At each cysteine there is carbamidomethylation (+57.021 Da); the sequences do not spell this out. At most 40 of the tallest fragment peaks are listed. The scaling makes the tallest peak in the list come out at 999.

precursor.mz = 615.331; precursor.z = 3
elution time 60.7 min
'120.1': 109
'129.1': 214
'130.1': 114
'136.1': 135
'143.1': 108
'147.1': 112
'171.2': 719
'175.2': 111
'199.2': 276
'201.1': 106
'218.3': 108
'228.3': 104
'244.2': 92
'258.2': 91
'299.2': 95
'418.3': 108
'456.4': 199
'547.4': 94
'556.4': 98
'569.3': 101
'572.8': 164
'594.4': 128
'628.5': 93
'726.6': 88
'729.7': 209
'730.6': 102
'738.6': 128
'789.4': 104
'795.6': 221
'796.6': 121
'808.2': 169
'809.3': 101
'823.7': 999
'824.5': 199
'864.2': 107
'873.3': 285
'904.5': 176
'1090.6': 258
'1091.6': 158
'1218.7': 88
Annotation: y1 at 147.1, y2 at 218.3, y4 at 418.3, y5 at 547.4, y7 at 789.4, y8 at 904.5, y9 at 1090.6, y10 at 1218.7, y12++ at 738.6, y14++ at 823.7, y15++ at 873.3, b2 at 199.2, y1-H2O at 129.1, y15-H2O++ at 864.2, a2 at 171.2, a3 at 228.3, y9 iso1 at 1091.6
Best match: VVGLQEKWDELESLAK (99%)
PTMs: none
Calculated monoisotopic mass: 1842.9727 Da
Explained intensity: 58%
Bond coverage: 11 of 15
Organism: Exaiptasia diaphana
Order taken from the database: G3-L4, Q5-E6, E10-L11, S13-L14

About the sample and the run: Source organism: Exaiptasia diaphana. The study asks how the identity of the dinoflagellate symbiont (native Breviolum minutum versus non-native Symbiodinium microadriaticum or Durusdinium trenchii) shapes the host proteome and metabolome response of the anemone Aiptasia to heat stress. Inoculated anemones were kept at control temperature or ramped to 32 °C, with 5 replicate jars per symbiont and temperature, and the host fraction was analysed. Conditions of this sample: material: host tissue fraction (symbionts removed). Digest: trypsin. Instrument: Orbitrap Fusion Lumos (fragmentation by HCD). Fragment tolerance: 0.5 m/z.